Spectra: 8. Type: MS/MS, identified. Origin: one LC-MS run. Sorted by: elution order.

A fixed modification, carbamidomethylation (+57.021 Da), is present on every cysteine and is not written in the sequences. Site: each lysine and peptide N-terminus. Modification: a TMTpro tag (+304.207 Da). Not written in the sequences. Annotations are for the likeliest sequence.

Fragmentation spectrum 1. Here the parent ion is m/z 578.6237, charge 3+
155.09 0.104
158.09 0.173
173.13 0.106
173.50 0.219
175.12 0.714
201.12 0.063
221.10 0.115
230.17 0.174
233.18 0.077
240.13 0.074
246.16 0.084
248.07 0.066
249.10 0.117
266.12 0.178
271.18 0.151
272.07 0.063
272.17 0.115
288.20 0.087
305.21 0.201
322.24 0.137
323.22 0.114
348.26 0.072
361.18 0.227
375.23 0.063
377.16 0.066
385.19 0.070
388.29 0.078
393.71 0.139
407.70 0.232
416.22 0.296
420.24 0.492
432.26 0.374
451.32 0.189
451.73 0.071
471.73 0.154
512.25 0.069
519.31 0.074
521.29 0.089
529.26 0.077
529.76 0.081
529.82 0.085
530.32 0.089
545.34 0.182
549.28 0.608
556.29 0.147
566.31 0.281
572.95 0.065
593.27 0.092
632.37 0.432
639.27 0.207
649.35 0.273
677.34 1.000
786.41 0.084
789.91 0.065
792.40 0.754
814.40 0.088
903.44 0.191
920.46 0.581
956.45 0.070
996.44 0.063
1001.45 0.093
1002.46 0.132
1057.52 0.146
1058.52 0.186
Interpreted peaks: 175.12 y1+; 288.20 y2+; 375.23 y3+; 432.26 y4+; 545.34 y5+; 632.37 y6+; 792.40 y7+; 920.46 y8+; 1057.52 y9+; 529.26 y9++; 420.24 b1+; 549.28 b2+; 677.34 b3+; 814.40 b4+; 407.70 b4++; 471.73 b5++; 158.09 y1-NH3+; 271.18 y2-NH3+; 903.44 y8-NH3+; 451.73 y8-H2O++; 521.29 a2+; 649.35 a3+; 786.41 a4+; 572.95 precursor-NH3+++; 173.13 int. SL-CO; 201.12 int. SL; 248.07 int. CS; 266.12 int. QH; 305.21 tag ion; 529.76 y9++ M+1; 1058.52 y9+ M+1
Sequences that fit: {"DEQHQCSLGSLR": "confident"}
Mods: only the fixed ones | Calculated monoisotopic mass: 1732.8487 Da | Precursor mass error: +0.3 ppm | Explained intensity: 67% | Bond coverage: 11 of 11

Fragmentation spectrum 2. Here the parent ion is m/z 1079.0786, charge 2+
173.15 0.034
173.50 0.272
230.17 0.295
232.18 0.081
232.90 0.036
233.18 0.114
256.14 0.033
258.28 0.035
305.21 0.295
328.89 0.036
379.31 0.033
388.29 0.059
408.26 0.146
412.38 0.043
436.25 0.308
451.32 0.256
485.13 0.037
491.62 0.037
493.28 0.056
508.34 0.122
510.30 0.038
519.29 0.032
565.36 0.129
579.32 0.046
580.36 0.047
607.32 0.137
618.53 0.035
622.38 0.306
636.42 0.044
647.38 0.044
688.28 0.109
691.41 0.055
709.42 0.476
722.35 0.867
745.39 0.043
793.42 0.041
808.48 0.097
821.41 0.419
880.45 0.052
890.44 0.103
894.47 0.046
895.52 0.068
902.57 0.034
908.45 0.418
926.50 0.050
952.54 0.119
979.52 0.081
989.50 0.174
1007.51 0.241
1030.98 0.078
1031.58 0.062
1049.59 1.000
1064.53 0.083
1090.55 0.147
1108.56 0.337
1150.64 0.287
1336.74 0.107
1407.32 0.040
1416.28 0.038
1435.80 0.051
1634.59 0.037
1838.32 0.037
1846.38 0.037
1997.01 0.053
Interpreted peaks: 451.32 y1+; 508.34 y2+; 565.36 y3+; 622.38 y4+; 709.42 y5+; 808.48 y6+; 895.52 y7+; 952.54 y8+; 1049.59 y9+; 1150.64 y10+; 1336.74 y12+; 1435.80 y13+; 436.25 b1+; 493.28 b2+; 607.32 b3+; 722.35 b4+; 821.41 b5+; 908.45 b6+; 1007.51 b7+; 1108.56 b8+; 691.41 y5-H2O+; 1031.58 y9-H2O+; 890.44 b6-H2O+; 989.50 b7-H2O+; 1090.55 b8-H2O+; 408.26 a1+; 579.32 a3+; 793.42 a5+; 880.45 a6+; 979.52 a7+; 305.21 tag ion
Sequences that fit: {"MGNDVSVTPGSVSGGGK": "confident"}
Mods: only the fixed ones | Calculated monoisotopic mass: 2156.1393 Da | Precursor mass error: +1.6 ppm | Explained intensity: 77% | Bond coverage: 16 of 16

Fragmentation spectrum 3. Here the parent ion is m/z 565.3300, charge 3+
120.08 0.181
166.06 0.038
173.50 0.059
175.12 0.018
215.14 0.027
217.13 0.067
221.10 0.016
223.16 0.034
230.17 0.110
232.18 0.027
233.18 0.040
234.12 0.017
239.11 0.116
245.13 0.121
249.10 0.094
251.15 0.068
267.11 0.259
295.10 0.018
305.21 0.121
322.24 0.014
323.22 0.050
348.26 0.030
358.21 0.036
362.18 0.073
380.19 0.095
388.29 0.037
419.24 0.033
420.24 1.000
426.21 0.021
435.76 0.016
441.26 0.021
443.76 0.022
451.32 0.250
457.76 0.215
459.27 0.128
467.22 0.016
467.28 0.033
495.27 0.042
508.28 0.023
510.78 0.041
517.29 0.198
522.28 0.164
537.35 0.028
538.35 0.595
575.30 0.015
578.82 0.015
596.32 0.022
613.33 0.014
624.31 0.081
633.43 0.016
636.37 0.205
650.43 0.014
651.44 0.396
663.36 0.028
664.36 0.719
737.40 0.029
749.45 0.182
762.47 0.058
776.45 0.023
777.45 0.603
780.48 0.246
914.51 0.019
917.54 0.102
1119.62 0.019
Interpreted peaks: 451.32 y1+; 538.35 y2+; 651.44 y3+; 780.48 y4+; 917.54 y5+; 459.27 y5++; 420.24 b1+; 517.29 b2+; 664.36 b3+; 777.45 b4+; 914.51 b5+; 457.76 b5++; 522.28 b6++; 578.82 b7++; 633.43 y3-H2O+; 762.47 y4-H2O+; 613.33 b8-H2O++; 636.37 a3+; 749.45 a4+; 217.13 int. PF-CO; 223.16 int. IH-CO; 239.11 int. HE-CO; 245.13 int. PF; 249.10 int. HE-H2O; 251.15 int. IH; 267.11 int. HE; 358.21 int. PFI; 362.18 int. IHE-H2O; 380.19 int. IHE; 467.22 int. HEIS; 495.27 int. PFIH; 624.31 int. PFIHE; 737.40 int. PFIHEI; 120.08 Imm-F; 305.21 tag ion
Sequences that fit: {"DPFIHEISK": "confident"}
Mods: only the fixed ones | Calculated monoisotopic mass: 1692.9696 Da | Precursor mass error: -0.8 ppm | Explained intensity: 88% | Bond coverage: 8 of 8

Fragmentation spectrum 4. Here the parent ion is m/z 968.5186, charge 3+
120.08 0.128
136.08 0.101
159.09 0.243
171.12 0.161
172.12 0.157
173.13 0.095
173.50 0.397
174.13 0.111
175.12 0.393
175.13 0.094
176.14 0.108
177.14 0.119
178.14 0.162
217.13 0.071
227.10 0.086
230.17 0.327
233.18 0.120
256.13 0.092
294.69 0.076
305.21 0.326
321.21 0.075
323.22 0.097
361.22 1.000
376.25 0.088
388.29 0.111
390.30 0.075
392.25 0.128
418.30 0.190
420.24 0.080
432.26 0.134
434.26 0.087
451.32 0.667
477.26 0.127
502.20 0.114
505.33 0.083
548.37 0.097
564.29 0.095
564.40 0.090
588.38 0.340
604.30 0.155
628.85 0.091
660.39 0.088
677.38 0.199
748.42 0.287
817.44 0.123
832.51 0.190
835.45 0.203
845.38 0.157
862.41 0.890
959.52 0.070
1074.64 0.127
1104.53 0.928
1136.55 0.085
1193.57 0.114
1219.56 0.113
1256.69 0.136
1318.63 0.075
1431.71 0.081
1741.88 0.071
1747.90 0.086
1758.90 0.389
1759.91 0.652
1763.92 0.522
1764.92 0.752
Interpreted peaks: 451.32 y1+; 588.38 y2+; 294.69 y2++; 1256.69 y8+; 628.85 y8++; 477.26 b2+; 564.29 b3+; 677.38 b4+; 748.42 b5+; 835.45 b6+; 1136.55 b8+; 1193.57 b9+; 817.44 b6-H2O+; 159.09 Imm-W; 305.21 tag ion
Sequences that fit: {"GDSLASWDGILDLPEQNSIHK": "confident"}
Mods: only the fixed ones | Calculated monoisotopic mass: 2902.5322 Da | Precursor mass error: +0.6 ppm | Explained intensity: 23% | Bond coverage: 10 of 20

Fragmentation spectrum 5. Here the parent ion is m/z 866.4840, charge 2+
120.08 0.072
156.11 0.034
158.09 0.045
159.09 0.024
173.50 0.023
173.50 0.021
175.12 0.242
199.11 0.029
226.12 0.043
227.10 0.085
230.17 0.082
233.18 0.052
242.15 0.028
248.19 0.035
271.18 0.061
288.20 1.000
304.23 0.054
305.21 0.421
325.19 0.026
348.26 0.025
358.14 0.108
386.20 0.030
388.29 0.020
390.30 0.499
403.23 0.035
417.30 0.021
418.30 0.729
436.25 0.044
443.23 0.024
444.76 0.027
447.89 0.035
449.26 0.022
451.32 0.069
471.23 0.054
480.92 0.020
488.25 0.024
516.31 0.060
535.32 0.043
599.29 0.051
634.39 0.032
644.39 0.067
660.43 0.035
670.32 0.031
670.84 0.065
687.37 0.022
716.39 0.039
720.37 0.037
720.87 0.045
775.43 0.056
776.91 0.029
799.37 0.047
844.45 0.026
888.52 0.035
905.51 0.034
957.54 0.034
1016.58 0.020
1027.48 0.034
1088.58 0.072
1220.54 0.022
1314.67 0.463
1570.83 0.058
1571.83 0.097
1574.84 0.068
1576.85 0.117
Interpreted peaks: 175.12 y1+; 288.20 y2+; 403.23 y3+; 516.31 y4+; 716.39 y6+; 844.45 y7+; 957.54 y8+; 1088.58 y9+; 1314.67 y11+; 418.30 b1+; 644.39 b3+; 775.43 b4+; 888.52 b5+; 1016.58 b6+; 158.09 y1-NH3+; 271.18 y2-NH3+; 386.20 y3-NH3+; 390.30 a1+; 199.11 int. PE-CO; 227.10 int. PE; 242.15 int. LQ; 358.14 int. PEM; 471.23 int. PEML; 599.29 int. PEMLQ; 670.32 int. PEMLQA; 305.21 tag ion
Sequences that fit: {"IPEMLQAEIDLR": "confident"}
Mods: only the fixed ones | Calculated monoisotopic mass: 1730.9561 Da | Precursor mass error: -1.6 ppm | Explained intensity: 73% | Bond coverage: 9 of 11

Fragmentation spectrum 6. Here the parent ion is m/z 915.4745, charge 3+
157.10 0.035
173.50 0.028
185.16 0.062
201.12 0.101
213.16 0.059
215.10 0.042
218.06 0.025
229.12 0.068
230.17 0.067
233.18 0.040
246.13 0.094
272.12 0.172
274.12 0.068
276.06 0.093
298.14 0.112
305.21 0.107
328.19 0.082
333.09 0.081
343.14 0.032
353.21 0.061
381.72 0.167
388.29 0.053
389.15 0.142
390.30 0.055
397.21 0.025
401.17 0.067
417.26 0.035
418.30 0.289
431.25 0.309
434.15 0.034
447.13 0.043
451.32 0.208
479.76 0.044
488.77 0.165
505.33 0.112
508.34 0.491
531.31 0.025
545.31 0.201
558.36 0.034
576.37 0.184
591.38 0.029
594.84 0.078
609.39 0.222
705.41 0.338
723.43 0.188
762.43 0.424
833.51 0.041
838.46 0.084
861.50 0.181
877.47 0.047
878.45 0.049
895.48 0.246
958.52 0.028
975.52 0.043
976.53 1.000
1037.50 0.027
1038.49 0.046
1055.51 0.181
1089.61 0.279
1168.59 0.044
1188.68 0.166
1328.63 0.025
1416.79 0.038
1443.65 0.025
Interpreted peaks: 451.32 y1+; 508.34 y2+; 609.39 y3+; 723.43 y4+; 838.46 y5+; 895.48 y6+; 1055.51 y7+; 1168.59 y8+; 1328.63 y9+; 1443.65 y10+; 418.30 b1+; 505.33 b2+; 576.37 b3+; 705.41 b4+; 762.43 b5+; 861.50 b6+; 976.53 b7+; 1089.61 b8+; 1188.68 b9+; 1416.79 b11+; 591.38 y3-H2O+; 877.47 y6-H2O+; 878.45 y6-NH3+; 1037.50 y7-H2O+; 1038.49 y7-NH3+; 558.36 b3-H2O+; 958.52 b7-H2O+; 390.30 a1+; 833.51 a6+; 157.10 int. GV; 185.16 int. IV-CO; 201.12 int. DI-CO; 213.16 int. IV; 215.10 int. VD; 218.06 int. CG; 229.12 int. DI; 246.13 int. CL-CO; 272.12 int. GVD; 274.12 int. CL; 276.06 int. DC; 328.19 int. VDI; 333.09 int. CGD; 389.15 int. LDC; 401.17 int. EGVD; 434.15 int. CLC; 447.13 int. CGDN; 305.21 tag ion
Sequences that fit: {"ISAEGVDIVLDCLCGDNTGK": "confident"}
Mods: only the fixed ones | Calculated monoisotopic mass: 2743.4018 Da | Precursor mass error: -0.0 ppm | Explained intensity: 81% | Bond coverage: 19 of 19

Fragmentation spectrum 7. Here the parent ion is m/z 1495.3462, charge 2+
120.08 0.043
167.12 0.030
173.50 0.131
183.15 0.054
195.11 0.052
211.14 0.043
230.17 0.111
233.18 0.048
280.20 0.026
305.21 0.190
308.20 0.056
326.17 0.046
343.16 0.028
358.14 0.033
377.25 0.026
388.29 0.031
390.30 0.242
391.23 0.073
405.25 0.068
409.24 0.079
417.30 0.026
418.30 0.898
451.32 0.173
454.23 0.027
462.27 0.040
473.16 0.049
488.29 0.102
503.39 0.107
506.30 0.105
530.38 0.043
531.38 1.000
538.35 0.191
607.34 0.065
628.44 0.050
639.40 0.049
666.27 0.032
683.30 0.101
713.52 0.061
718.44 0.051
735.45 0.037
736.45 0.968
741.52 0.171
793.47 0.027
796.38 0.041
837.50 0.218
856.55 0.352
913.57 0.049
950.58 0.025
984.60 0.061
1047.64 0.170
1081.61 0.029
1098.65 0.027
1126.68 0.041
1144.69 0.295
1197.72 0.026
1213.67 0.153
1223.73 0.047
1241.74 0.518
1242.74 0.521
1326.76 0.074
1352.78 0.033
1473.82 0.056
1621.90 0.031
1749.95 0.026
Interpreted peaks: 451.32 y1+; 538.35 y2+; 639.40 y3+; 736.45 y4+; 837.50 y5+; 950.58 y6+; 1047.64 y7+; 1144.69 y8+; 1241.74 y9+; 418.30 b1+; 531.38 b2+; 628.44 b3+; 741.52 b4+; 856.55 b5+; 913.57 b6+; 984.60 b7+; 1098.65 b8+; 1213.67 b9+; 1326.76 b10+; 1473.82 b11+; 718.44 y4-H2O+; 1126.68 y8-H2O+; 1223.73 y9-H2O+; 1352.78 y10-NH3+; 390.30 a1+; 503.39 a2+; 713.52 a4+; 167.12 int. PP-CO; 183.15 int. LP-CO; 195.11 int. PP; 211.14 int. LP; 308.20 int. PPL; 326.17 int. PID; 343.16 int. NDL; 358.14 int. DGAN; 405.25 int. PPPL; 409.24 int. PPLT; 454.23 int. PIDGA; 506.30 int. PPPLT; 607.34 int. PPLTPT; 120.08 Imm-F; 305.21 tag ion; 1242.74 y9+ M+1
Sequences that fit: {"LLPIDGANDLFFQPPPLTPTSK": "confident"}
Mods: only the fixed ones | Calculated monoisotopic mass: 2988.6821 Da | Precursor mass error: -1.4 ppm | Explained intensity: 88% | Bond coverage: 20 of 21

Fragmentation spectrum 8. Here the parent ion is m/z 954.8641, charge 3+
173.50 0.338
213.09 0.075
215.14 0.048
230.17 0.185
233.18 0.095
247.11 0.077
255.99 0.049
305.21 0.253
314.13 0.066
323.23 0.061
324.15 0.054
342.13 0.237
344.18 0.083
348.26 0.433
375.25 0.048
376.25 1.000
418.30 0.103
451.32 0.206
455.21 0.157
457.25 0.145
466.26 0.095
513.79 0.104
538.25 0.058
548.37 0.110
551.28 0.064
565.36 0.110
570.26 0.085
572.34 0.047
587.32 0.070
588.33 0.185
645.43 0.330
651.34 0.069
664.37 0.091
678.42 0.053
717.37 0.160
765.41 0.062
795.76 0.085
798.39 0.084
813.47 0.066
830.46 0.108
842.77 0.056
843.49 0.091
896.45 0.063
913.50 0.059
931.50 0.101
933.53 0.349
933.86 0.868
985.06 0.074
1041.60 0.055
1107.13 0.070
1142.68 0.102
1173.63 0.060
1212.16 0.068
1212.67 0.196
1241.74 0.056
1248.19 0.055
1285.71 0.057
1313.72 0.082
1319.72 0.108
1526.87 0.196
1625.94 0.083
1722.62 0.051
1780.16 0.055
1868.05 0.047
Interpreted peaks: 451.32 y1+; 548.37 y2+; 645.43 y3+; 376.25 b1+; 588.33 b3+; 717.37 b4+; 830.46 b5+; 931.50 b6+; 1173.63 b8+; 843.49 y5-CH4SO+; 1142.68 y8-CH4SO+; 1241.74 y9-CH4SO+; 1526.87 y12-CH4SO+; 1625.94 y13-CH4SO+; 913.50 b6-H2O+; 348.26 a1+; 933.53 precursor-CH4SO+++; 342.13 int. PDE; 344.18 int. ELT; 455.21 int. PDEL; 305.21 tag ion; 933.86 precursor-CH4SO+++ M+1
Sequences that fit: {"APDELTLEVGDIVSVIDM(ox)PPK": "probable"}
Mods: oxidation on M18 | Calculated monoisotopic mass: 2861.5593 Da | Precursor mass error: +3.9 ppm | Explained intensity: 60% | Bond coverage: 9 of 20

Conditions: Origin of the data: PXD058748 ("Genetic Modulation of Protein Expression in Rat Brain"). The analysed material came from Rattus norvegicus. Recorded for this sample: material: whole brain. Proteolysis: trypsin. The spectra come from Orbitrap Fusion, and fragmentation was by HCD.